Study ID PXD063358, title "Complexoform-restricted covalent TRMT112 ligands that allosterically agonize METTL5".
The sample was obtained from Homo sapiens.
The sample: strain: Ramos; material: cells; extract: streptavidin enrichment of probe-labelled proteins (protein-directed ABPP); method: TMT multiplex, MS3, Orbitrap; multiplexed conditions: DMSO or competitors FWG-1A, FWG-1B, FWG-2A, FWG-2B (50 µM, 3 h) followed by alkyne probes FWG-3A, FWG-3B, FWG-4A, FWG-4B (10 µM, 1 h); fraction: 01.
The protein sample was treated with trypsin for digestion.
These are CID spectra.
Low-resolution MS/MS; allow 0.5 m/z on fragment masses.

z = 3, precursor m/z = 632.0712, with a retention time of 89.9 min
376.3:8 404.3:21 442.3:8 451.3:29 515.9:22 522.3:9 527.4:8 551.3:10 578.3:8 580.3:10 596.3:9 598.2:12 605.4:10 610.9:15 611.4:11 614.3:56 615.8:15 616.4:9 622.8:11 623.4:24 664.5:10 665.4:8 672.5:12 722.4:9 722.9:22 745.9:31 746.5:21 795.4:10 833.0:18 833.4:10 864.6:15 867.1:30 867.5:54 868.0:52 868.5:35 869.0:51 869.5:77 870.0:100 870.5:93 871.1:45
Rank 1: [TMTpro]-VFLAEFK[TMTpro]K[TMTpro] (very strong)
Modifications: a TMTpro tag on the N-terminus, a TMTpro tag on K7 and a TMTpro tag on K8
Monoisotopic mass: 1893.1909 Da
Explained intensity: 20%
Protein match: Protein kinase C theta type (PRKCQ, Q04759)
Position in protein: 394-401
Measured neutral mass: 1893.192 Da
Stretches of unproven order: F6-K7
Assigned peaks: 376.3 [a1] | 404.3 [b1] | 451.3 [y1] | 515.9 [y3^2] | 551.3 [b2] | 580.3 [y4^2] | 615.8 [y5^2] | 664.5 [b3] | 672.5 [y6^2] | 722.9 [b7^2] | 745.9 [y7^2] | 864.6 [b5]